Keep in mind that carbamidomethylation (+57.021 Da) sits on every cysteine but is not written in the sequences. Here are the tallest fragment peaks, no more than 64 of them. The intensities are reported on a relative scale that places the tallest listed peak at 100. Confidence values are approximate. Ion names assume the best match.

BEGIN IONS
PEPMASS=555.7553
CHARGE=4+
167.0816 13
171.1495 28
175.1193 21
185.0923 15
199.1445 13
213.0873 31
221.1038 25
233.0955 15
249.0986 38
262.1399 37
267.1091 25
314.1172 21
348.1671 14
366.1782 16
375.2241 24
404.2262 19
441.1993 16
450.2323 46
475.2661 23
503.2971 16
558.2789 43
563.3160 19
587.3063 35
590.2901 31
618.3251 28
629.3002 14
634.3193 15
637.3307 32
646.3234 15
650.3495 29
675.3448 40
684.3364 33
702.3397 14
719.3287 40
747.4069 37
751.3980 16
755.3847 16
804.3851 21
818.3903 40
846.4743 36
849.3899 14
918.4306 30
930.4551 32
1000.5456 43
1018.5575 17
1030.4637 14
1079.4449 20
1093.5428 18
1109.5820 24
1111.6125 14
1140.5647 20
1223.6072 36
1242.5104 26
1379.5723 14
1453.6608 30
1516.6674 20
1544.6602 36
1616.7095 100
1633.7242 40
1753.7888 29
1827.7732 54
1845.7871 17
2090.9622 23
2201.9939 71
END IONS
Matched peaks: [(262.1399, "y_2 +DK"), (375.2241, "y_3 +I"), (587.3063, "y_5 +PD"), (1223.6072, "y_10"), (1453.6608, "y_12 +DD"), (1753.7888, "y_14 +HY"), (2090.9622, "y_17 +HVT"), (267.1091, "b_2 +EH"), (366.1782, "b_3 +V"), (1845.7871, "b_15"), (249.0986, "b_2-H2O"), (348.1671, "b_3-H2O"), (1544.6602, "b_12-H2O"), (1827.7732, "b_15-H2O"), (441.1993, "int. PDID")]
Peptide candidates:
#1 EHVTHYDDDRFFAPDIDK, high, 99%
Formula: C99H138N26O33
Theoretical neutral mass: 2218.9920 Da
Explained intensity: 25%
From protein: Histidine ammonia-lyase (hutH, A0A7H8UJL0)
Observed mass: 2218.992 Da
Order taken from the database: H5-Y6, D9-A13, P14-D15, D17-K18

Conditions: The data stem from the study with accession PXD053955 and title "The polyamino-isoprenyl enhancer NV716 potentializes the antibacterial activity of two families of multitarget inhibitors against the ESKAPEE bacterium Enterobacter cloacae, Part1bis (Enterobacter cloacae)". The biological material was derived from Enterobacter cloacae. The sample: strain: ATCC 23355; material: cell lysate; extract: streptavidin enrichment of click-labelled proteins. Enzyme used for proteolysis: trypsin. The spectra were recorded on Q Exactive Plus. Fragments with a clear isotope pattern were recalculated as singly charged ions.